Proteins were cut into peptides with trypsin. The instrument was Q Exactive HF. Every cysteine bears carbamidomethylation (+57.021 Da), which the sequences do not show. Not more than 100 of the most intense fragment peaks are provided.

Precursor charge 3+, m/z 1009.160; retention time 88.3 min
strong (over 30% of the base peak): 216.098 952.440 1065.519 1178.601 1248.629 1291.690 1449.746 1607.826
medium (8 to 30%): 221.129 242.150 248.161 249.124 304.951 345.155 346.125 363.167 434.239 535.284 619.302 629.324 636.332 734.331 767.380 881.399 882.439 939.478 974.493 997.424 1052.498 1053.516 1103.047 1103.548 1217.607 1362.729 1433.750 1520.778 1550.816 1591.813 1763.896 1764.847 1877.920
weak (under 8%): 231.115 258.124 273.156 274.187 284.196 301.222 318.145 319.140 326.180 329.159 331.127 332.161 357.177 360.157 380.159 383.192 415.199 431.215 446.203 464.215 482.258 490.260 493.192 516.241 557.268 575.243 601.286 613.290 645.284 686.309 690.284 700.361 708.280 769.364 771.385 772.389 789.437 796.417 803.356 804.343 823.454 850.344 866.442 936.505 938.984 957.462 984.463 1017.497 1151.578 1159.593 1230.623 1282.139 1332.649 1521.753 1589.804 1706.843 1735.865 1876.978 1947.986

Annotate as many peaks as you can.
248.16 = y_2; 434.24 = y_3; 535.28 = y_4; 636.33 = y_5; 767.38 = y_6; 866.44 = y_7; 1052.50 = y_9; 1151.58 = y_10; 1248.63 = y_11; 1433.75 = y_13; 1520.78 = y_14; 1591.81 = y_15; 796.42 = y_15++; 1706.84 = y_16; 882.44 = y_17++; 1876.98 = y_18; 938.98 = y_18++; 1947.99 = y_19; 974.49 = y_19++; 1103.05 = y_21++; 1159.59 = y_22++; 216.10 = b_2; 363.17 = b_3; 464.22 = b_4; 708.28 = b_6; 619.30 = y_5-NH3; 1230.62 = y_11-H2O; 345.16 = b_3-H2O; 446.20 = b_4-H2O; 575.24 = b_5-H2O; 690.28 = b_6-H2O; 803.36 = b_7-H2O; 804.34 = b_7-NH3; 221.13 = TF-CO internal; 231.12 = VM internal; 242.15 = ALG internal; 249.12 = TF internal; 258.12 = WA internal; 273.16 = SGK internal; 329.16 = WAA internal; 331.13 = GDAS internal; 346.13 = TED internal; 357.18 = ALGD internal; 360.16 = EVM internal; 383.19 = PVGE internal; 415.20 = DLW internal; 482.26 = PVGEV internal; 493.19 = FTED internal; 939.48 = y_18++ isotope; 1103.55 = y_21++ isotope

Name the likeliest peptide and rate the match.
NTFTEDLWAALGDASGKPVGEVMTTWTK
Probability: 99%
Other contenders: none
Probably mixed in: GILQGTSALLLAFDESEVR (2+, m/z 1010.04): 274.19 = y_2; 284.20 = b_3; 490.26 = y_4; 734.33 = y_6; 881.40 = y_7; 952.44 = y_8; 1065.52 = y_9; 1178.60 = y_10; 1291.69 = y_11; 1362.73 = y_12; 1550.82 = y_14; 1607.83 = y_15